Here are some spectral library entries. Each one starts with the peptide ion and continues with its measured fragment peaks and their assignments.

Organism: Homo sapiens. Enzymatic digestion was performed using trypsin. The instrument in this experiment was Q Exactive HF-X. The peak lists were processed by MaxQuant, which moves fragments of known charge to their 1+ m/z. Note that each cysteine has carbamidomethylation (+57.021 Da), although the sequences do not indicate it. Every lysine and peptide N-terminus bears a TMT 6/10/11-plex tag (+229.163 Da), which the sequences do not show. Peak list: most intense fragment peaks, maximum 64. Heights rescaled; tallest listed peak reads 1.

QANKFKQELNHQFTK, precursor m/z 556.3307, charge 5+
[101.071,0.122] (Imm-Q)
[102.055,0.034] (Imm-E)
[110.072,0.531] (Imm-H)
[120.081,0.141] (Imm-F)
[136.076,0.069]
[159.077,0.081]
[173.150,0.041]
[175.119,0.111]
[176.160,0.043]
[183.150,0.037]
[230.114,0.141]
[230.171,0.590] (cleaved tag)
[231.113,0.046]
[329.236,0.050]
[330.271,0.035]
[358.230,0.047] (b1)
[376.277,0.307] (y1)
[414.292,0.044]
[433.298,0.071]
[457.299,0.059]
[477.325,0.350] (y2)
[485.329,0.175]
[487.308,0.037]
[512.343,0.042]
[528.376,0.060]
[553.128,0.033]
[601.370,0.041]
[624.394,0.405] (y3)
[636.186,0.042]
[636.586,0.034]
[734.442,0.084] (y4-H2O)
[735.425,0.072] (y4-NH3)
[752.450,0.090] (y4)
[811.506,0.202]
[854.474,0.054]
[900.569,0.034] (b4)
[1111.721,0.210]
[1404.895,0.082] (b6)
[1506.882,0.073]
[1532.957,0.064] (b7)
[1634.002,0.120] (a8)
[1661.998,0.376] (b8)
[1668.030,0.125]
[1730.999,0.057] (y10)
[1733.003,0.124]
[1747.088,0.074] (a9)
[1775.083,0.209] (b9)
[1792.110,0.072]
[1842.068,0.037]
[1844.099,0.060]
[1861.132,0.149] (a10)
[1872.094,0.040] (b10-NH3)
[1889.126,1.000] (b10)
[1981.168,0.114]
[1998.193,0.239] (a11)
[2008.171,0.051] (b11-H2O)
[2009.159,0.101] (b11-NH3)
[2026.186,0.257] (b11)
[2043.211,0.136]
[2137.217,0.066] (b12-NH3)
[2154.244,0.069] (b12)
[2221.312,0.419]
[2587.460,0.061]
[2604.483,0.081]
ID confidence: very high, 99%

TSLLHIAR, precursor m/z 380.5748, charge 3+
[110.072,1.000] (Imm-H)
[112.087,0.060] (Imm-R-NH3)
[114.066,0.028]
[115.087,0.044]
[116.071,0.065]
[120.081,0.168]
[132.081,0.025]
[157.109,0.020] (y1-H2O)
[157.134,0.031] (int. IA-CO)
[158.093,0.184] (y1-NH3)
[166.062,0.030]
[175.120,0.573] (y1)
[177.103,0.026]
[178.134,0.036]
[183.150,0.020]
[185.129,0.045] (int. IA)
[187.124,0.028]
[215.115,0.028]
[223.156,0.242] (int. LH-CO)
[229.130,0.114] (y2-NH3)
[230.171,0.115] (cleaved tag)
[234.124,0.022]
[246.157,0.252] (y2)
[248.654,0.250] (y4++)
[251.151,0.221] (int. LH)
[272.136,0.040]
[279.150,0.026]
[287.194,0.039]
[289.163,0.279]
[303.224,0.030] (a1)
[304.178,0.034]
[331.219,0.165] (b1)
[333.189,0.032]
[342.214,0.033] (y3-NH3)
[359.241,0.557] (y3)
[364.235,0.024] (int. LLH)
[367.230,0.027]
[374.225,0.035]
[388.240,0.024]
[390.256,0.127] (a2)
[400.240,0.132] (b2-H2O)
[402.246,0.070]
[418.251,0.777] (b2)
[473.272,0.050]
[476.226,0.024]
[479.274,0.048] (y4-NH3)
[485.330,0.025]
[496.300,0.385] (y4)
[501.325,0.031]
[503.341,0.318] (a3)
[513.325,0.085] (b3-H2O)
[519.269,0.046]
[531.336,0.566] (b3)
[578.274,0.025]
[591.254,0.225]
[603.341,0.019]
[609.385,0.088] (y5)
[616.425,0.051] (a4)
[644.420,0.206] (b4)
[659.316,0.039]
[693.301,0.021]
[710.327,0.067]
[738.325,0.021]
[760.469,0.138]
ID confidence: very high, 99%

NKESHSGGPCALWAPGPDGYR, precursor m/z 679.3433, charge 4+
[110.072,0.082] (Imm-H)
[115.087,0.038]
[132.081,0.033]
[136.076,0.072] (Imm-Y)
[155.082,0.056] (int. GP)
[158.093,0.034] (y1-NH3)
[159.092,0.488] (Imm-W)
[175.119,0.174] (y1)
[230.171,0.228] (cleaved tag)
[248.182,0.053]
[272.172,0.045]
[273.213,0.032]
[301.208,0.062]
[367.162,0.051] (int. PGPD)
[395.205,0.375] (y3)
[414.293,0.038]
[485.330,0.048]
[556.367,0.048]
[565.310,0.033]
[607.285,0.143] (y5)
[647.874,0.126]
[664.307,0.205] (y6)
[684.427,0.046]
[744.333,0.039] (y7-NH3)
[761.360,0.827] (y7)
[830.517,0.051] (b3)
[832.397,0.171] (y8)
[847.497,0.047]
[962.518,0.070]
[1017.615,0.032]
[1018.477,0.122] (y9)
[1026.612,0.094] (a5)
[1054.607,0.172] (b5)
[1075.608,0.170]
[1141.640,0.125] (b6)
[1180.651,0.042] (b7-H2O)
[1198.661,0.158] (b7)
[1227.689,0.068] (a8)
[1237.672,0.050] (b8-H2O)
[1255.683,0.740] (b8)
[1324.740,0.044] (a9)
[1352.736,0.099] (b9)
[1357.842,0.222]
[1369.763,0.112]
[1421.757,0.777]
[1464.801,0.048]
[1484.772,0.771] (a10)
[1492.795,0.323]
[1495.742,0.042] (b10-NH3)
[1512.767,0.616] (b10)
[1555.809,0.221] (a11)
[1583.805,0.573] (b11)
[1623.833,0.050]
[1668.896,0.093] (a12)
[1696.889,0.182] (b12)
[1736.915,0.046]
[1807.953,0.038]
[1838.978,0.063]
[1879.990,0.232]
[1882.997,0.113]
[1954.006,0.061] (b14)
[2019.097,0.064]
[2035.088,0.039]
[2037.115,1.000]
ID confidence: very high, 99%

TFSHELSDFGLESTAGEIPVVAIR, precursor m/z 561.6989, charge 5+
[102.055,0.204] (Imm-E)
[110.071,0.087] (Imm-H)
[112.076,0.249]
[120.081,0.138] (Imm-F)
[136.076,0.123]
[138.092,0.092]
[169.134,0.232] (int. PV-CO)
[171.077,0.067]
[175.119,0.179] (y1)
[187.072,0.103] (int. GE)
[197.129,0.164] (int. PV)
[221.129,0.097]
[258.109,0.087] (int. AGE)
[261.162,0.132]
[265.673,0.114]
[271.177,0.065] (y2-NH3)
[274.170,0.064]
[308.200,0.436]
[349.720,0.127]
[359.241,0.144] (y3)
[367.235,0.080] (int. PVVA)
[458.310,0.539] (y4)
[478.307,0.133]
[520.832,0.471]
[557.379,0.217] (y5)
[565.320,0.098] (b3)
[606.367,0.184]
[632.382,0.289]
[654.432,0.923] (y6)
[658.398,0.139]
[674.384,0.130] (a4)
[702.379,0.318] (b4)
[717.435,0.082]
[743.451,0.152]
[803.427,0.101] (a5)
[831.422,0.724] (b5)
[868.535,0.115]
[944.506,0.283] (b6)
[953.588,0.109] (y9)
[1013.529,0.113] (b7-H2O)
[1031.538,0.116] (b7)
[1038.641,0.431]
[1095.670,0.064]
[1104.673,0.128]
[1128.556,0.152] (b8-H2O)
[1146.566,0.794] (b8)
[1155.708,0.071]
[1173.716,0.240]
[1214.744,0.067]
[1240.760,0.207]
[1258.770,0.111]
[1265.641,0.147] (a9)
[1281.784,0.064]
[1293.635,0.163] (b9)
[1299.797,0.109]
[1325.813,0.258]
[1332.646,0.114] (b10-H2O)
[1343.823,0.211]
[1350.657,1.000] (b10)
[1435.746,0.084] (a11)
[1463.741,0.165] (b11)
[1592.784,0.149] (b12)
[1666.026,0.064]
[2243.056,0.072]
ID confidence: very high, 99%

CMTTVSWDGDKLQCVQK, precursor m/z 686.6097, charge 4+
[101.071,0.054] (Imm-Q)
[102.055,0.180]
[110.072,0.142]
[120.081,0.082]
[132.081,0.082]
[133.043,0.089] (Imm-C(cam))
[159.092,0.601] (Imm-W)
[173.150,0.055]
[175.120,0.208]
[226.083,0.057]
[230.171,1.000] (cleaved tag)
[232.112,0.090]
[244.094,0.110]
[246.125,0.107] (int. SW-CO)
[248.182,0.125]
[274.120,0.095] (int. SW)
[276.168,0.213]
[285.088,0.071]
[313.245,0.062]
[328.656,0.056]
[330.271,0.083]
[358.230,0.240]
[376.277,0.458] (y1)
[390.202,0.230] (b1)
[471.317,0.209]
[487.309,0.143] (y2-NH3)
[504.336,0.505] (y2)
[519.254,0.192]
[521.242,0.151] (b2)
[530.315,0.092] (int. GDK)
[585.358,0.214]
[603.405,0.170] (y3)
[604.280,0.120] (b3-H2O)
[622.290,0.224] (b3)
[632.338,0.265]
[645.343,0.090] (int. DGDK)
[669.399,0.065]
[679.312,0.097]
[695.343,0.063] (a4)
[696.389,0.082]
[705.328,0.461] (b4-H2O)
[714.401,0.670]
[723.339,0.489] (b4)
[745.423,0.176] (y4-H2O)
[763.436,0.216] (y4)
[794.412,0.055] (a5)
[804.397,0.093] (b5-H2O)
[822.407,0.226] (b5)
[827.487,0.154]
[864.481,0.057]
[874.468,0.074] (y5-NH3)
[891.428,0.178] (b6-H2O)
[909.440,0.192] (b6)
[931.488,0.091]
[956.529,0.096]
[988.508,0.096]
[1102.551,0.106]
[1127.597,0.063]
[1361.839,0.160] (y7)
[1533.887,0.247] (y9)
[1648.914,0.190] (y10)
[1739.854,0.099] (b11)
[1922.029,0.080] (y12)
[2058.292,0.066]
ID confidence: very high, 99%